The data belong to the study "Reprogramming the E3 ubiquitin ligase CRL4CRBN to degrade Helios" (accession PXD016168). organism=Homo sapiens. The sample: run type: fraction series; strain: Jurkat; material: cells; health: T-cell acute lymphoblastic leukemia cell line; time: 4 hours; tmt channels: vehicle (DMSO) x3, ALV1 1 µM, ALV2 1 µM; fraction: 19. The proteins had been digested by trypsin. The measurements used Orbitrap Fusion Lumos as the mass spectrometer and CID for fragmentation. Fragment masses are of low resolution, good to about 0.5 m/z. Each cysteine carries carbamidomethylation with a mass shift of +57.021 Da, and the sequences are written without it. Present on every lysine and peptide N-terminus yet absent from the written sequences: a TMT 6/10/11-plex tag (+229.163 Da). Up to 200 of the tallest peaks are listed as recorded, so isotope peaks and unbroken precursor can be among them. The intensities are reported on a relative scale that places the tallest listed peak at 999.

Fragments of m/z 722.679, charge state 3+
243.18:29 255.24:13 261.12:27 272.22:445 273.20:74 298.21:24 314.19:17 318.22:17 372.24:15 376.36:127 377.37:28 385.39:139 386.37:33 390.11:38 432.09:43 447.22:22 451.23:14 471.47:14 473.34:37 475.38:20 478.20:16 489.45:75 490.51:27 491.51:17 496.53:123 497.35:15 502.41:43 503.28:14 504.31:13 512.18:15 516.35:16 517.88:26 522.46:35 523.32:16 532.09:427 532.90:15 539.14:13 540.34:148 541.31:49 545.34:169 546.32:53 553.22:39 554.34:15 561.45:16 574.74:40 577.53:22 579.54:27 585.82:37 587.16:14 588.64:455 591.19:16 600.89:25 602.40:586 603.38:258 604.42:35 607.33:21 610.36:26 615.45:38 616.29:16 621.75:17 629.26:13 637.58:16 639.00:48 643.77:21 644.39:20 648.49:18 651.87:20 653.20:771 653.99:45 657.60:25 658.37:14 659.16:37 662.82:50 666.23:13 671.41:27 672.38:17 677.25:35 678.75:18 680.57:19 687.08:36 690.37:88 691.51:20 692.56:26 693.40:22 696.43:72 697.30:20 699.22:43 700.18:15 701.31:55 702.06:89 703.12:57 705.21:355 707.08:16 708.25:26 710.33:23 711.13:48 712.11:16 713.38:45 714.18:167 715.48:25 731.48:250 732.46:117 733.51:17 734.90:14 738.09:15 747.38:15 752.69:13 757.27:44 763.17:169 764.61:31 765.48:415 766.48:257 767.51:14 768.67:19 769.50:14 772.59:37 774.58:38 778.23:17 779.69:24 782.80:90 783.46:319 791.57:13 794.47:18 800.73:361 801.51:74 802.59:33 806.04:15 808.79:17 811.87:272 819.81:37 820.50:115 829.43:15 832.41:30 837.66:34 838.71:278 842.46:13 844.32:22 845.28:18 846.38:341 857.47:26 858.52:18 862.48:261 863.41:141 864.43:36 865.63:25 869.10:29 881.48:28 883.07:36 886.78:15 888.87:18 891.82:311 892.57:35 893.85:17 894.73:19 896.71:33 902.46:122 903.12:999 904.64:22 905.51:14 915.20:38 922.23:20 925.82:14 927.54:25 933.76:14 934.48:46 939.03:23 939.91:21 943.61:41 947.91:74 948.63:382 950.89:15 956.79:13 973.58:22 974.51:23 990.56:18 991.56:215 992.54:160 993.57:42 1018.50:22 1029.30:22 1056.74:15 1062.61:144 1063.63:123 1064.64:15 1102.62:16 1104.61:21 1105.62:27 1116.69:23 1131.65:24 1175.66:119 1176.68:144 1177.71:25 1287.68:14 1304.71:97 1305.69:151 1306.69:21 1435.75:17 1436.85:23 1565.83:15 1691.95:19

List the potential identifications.
1. YEGWPEALEMEGCIPR (0.99)

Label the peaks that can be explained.
* 272.22 = y2
* 385.39 = y3
* 545.34 = y4
* 602.40 = y5
* 731.48 = y6
* 496.53 = y8^2+
* 1104.61 = y9
* 522.46 = b2
* 765.48 = b4
* 1062.61 = b7
* 532.09 = b7^2+
* 782.80 = b11^2+
* 811.87 = b12^2+
* 891.82 = b13^2+
* 713.38 = y6-H2O
* 588.64 = y10^2+ or b8^2+
* 653.20 = b9^2+ or y11^2+
* 862.48 = y7 or b5
* 991.56 = y8 or b6
* 1175.66 = y10 or b8
* 1304.71 = y11 or b9
* 386.37 = y3 isotope
* 523.32 = b2 isotope
* 546.32 = y4 isotope
* 603.38 = y5 isotope
* 732.46 = y6 isotope
* 766.48 = b4 isotope
* 1063.63 = b7 isotope

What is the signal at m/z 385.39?
At m/z 385.39: y3, corresponding to the last 3 residues (IPR), charge 1+.

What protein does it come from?
Protein FAM3A (FAM3A, P98173), residues 210 to 225.